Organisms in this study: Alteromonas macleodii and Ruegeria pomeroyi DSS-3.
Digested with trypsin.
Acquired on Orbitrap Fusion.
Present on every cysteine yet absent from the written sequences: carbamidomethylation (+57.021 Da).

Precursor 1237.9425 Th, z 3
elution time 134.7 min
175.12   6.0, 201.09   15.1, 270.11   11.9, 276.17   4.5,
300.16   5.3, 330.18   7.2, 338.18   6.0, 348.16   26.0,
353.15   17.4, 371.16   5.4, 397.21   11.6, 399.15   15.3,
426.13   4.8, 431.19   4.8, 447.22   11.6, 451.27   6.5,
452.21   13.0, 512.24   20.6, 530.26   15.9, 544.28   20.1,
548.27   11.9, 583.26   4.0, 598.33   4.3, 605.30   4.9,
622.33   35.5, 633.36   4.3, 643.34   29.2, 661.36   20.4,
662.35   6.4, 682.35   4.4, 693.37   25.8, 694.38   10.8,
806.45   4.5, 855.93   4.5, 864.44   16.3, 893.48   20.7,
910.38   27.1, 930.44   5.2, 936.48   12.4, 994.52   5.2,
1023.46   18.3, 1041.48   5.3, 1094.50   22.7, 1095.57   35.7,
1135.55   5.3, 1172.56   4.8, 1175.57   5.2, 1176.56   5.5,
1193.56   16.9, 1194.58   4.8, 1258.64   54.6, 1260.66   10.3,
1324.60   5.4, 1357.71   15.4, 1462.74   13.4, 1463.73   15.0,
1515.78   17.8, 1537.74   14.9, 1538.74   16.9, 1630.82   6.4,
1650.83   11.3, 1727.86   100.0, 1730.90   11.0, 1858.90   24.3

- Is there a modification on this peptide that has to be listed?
  Modifications to report: none.

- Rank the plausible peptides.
  AEFVTLPDGEIGPEDLAVMPDGTVYTTSLAGNLYR (confidence 99%)

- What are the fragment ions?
  175.12 is y1+, 201.09 is b2+, 270.11 is int(PDG), 300.16 is int(GEI), 338.18 is y2+, 348.16 is b3+, 371.16 is int(PDGT), 397.21 is int(EIGP), 399.15 is int(PDGE), 447.22 is b4+, 451.27 is y3+, 512.24 is int(PDGEI), 530.26 is b5-H2O+, 548.27 is b5+, 605.30 is y5-NH3+, 622.33 is y5+, 633.36 is a6+, 643.34 is b6-H2O+, 661.36 is b6+, 693.37 is y6+, 806.45 is y7+, 855.93 is y16-NH3++, 864.44 is y16++, 893.48 is y8+, 930.44 is b9+, 994.52 is y9+, 1041.48 is b10-H2O+, 1095.57 is y10+, 1172.56 is b11+, 1258.64 is y11+, 1357.71 is y12+, 1515.78 is y14+, 1630.82 is y15+, 1727.86 is y16+, 1858.90 is y17+

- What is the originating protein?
  Strictosidine synthase family protein (SPO3026, Q5LP26, Ruegeria pomeroyi), residues 83 to 117.

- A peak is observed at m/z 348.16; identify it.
  m/z 348.16 corresponds to b3+, i.e. the first 3 residues (AEF), charge 1+.

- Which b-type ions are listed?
  b2, b3, b4, b5, b6, b9 and b11.